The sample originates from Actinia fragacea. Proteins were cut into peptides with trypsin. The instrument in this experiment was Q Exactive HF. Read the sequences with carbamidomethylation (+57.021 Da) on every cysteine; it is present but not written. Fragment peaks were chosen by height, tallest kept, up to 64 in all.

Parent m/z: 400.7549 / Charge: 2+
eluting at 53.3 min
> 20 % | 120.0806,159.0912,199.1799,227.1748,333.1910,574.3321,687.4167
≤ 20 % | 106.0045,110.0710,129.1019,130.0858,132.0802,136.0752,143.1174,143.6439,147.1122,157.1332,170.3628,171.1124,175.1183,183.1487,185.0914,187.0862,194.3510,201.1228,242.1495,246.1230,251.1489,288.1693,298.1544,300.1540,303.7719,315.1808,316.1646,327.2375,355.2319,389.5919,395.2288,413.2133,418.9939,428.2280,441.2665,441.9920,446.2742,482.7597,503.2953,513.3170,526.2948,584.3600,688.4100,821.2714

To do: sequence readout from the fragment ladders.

The neutral mass of the precursor (m/z 400.7549, 2+) is 799.495 Da.

The y ladder begins at 19.018 (water plus a proton) and is read from the C-terminus:
y1 147.1122: +128.0944 = K
y2 333.1910: +186.0788 = W
y3 446.2742: +113.0832 = L/I
y4 503.2953: +57.0211 = G
y5 574.3321: +71.0368 = A
y6 687.4167: +113.0846 = L/I
Between the last y ion and the whole peptide (MH+): 113.09 = L/I

From the N-terminus, the b series, with one proton (1.007) as its origin:
b2 227.1748: +226.1675 = a gap consistent with L/I + L/I
b(n) 355.2319: +128.0571 = maybe Q, or A + G; order not shown
The last b ion falls 427.26 short of MH+ minus water, which corresponds to residues left unassigned

So the match is LLAGLWK, and its mass works out to 799.496 Da. The steps do not tell L from I, so the letters chosen there are not shown by the ladders.

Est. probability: 99%
Annotation: [(199.1799, "a2"), (574.3321, "y5"), (333.1910, "y2"), (159.0912, "immonium W"), (687.4167, "y6"), (227.1748, "b2"), (503.2953, "y4"), (428.2280, "int AGLW"), (242.1495, "int LAG"), (147.1122, "y1"), (143.1174, "int GL-CO"), (129.1019, "y1-H2O"), (130.0858, "y1-NH3"), (316.1646, "y2-NH3"), (446.2742, "y3"), (315.1808, "y2-H2O"), (327.2375, "a4"), (355.2319, "b4"), (171.1124, "int GL")]